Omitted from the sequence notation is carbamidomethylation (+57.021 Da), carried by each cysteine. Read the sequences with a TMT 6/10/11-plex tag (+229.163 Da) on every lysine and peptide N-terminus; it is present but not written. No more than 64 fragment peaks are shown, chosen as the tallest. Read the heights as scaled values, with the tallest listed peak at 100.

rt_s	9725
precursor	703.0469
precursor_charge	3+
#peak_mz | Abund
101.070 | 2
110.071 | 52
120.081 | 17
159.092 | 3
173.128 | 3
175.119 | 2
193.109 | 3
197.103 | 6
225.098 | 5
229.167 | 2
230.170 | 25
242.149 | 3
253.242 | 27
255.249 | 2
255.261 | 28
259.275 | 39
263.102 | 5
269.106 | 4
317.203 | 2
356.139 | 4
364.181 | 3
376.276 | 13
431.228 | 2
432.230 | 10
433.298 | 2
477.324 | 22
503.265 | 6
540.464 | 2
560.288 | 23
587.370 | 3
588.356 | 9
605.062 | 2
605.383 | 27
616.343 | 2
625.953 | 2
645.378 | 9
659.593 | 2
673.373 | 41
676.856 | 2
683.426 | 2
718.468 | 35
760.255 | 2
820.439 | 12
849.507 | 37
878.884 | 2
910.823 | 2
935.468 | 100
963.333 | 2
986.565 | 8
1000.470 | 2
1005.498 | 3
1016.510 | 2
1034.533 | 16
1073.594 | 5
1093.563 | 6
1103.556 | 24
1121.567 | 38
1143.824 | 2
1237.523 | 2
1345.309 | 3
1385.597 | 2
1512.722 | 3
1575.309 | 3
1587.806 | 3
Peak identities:
101.07: imm. Q
110.07: imm. H
120.08: imm. F
197.10: internal SH-CO
225.10: internal SH
230.17: cleaved tag
242.15: internal LQ
263.10: internal FD
269.11: internal HM
317.20: b1
356.14: internal SHM
376.28: y1
432.23: b2
477.32: y2
503.27: b3
560.29: b4
587.37: y3-H2O
588.36: y3-NH3
605.38: y3
645.38: a5
673.37: b5
718.47: y4
820.44: b6
849.51: y5
935.47: b7
986.57: y6
1034.53: b8
1073.59: y7
1103.56: b9-H2O
1121.57: b9
ID: SDAGLFDVSHMLQTK
Certainty: firm
PTMs: only the fixed ones
Elemental formula: C87[13C]8H153N21[15N]2O28S
Monoisotopic mass: 2106.1185 Da
Mass error: +0.2 ppm
Share of listed intensity explained: 77%
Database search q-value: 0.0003
From protein: Aminomethyltransferase (MGAL_10B086367, A0A8B6FVJ7)
Protein's organism: Mytilus galloprovincialis
Residues the ladder does not order: none

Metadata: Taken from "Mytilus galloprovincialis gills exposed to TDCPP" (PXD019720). Taxonomy: Mytilus galloprovincialis. The sample: run type: fraction series; material: gills; mixed conditions: control, solvent control (acetone) and TDCPP 10 µg/L at 7 and 28 days; extract: high pH reversed-phase peptide fraction; fraction: fraction 6. Digestion of the proteins employed trypsin. Instrument of acquisition: LTQ Orbitrap Elite.